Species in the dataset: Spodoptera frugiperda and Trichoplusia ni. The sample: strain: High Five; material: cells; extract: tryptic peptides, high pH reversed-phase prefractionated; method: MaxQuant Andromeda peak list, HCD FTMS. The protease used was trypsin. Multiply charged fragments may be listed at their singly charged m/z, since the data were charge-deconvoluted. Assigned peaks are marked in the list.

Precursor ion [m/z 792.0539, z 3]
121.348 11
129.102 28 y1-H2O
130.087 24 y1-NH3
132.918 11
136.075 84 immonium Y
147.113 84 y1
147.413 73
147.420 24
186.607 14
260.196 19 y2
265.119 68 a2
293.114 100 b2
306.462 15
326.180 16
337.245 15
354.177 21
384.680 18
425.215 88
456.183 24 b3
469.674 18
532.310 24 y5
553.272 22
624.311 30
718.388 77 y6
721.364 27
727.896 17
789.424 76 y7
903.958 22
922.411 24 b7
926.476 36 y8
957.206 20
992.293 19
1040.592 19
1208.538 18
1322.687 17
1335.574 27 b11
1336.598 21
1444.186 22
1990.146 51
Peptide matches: {"YEYLDHTADVQLHAWGNTLK": "99%"}
Chemical formula: C108H156N28O33; Calculated monoisotopic mass: 2373.1390 Da; Precursor mass error: +0.4 ppm; Explained intensity: 53%; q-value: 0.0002; Protein: Protein archease-like (LOC113492889, A0A7E5VDS6); Protein's organism: Trichoplusia ni; Precursor neutral mass: 2373.140 Da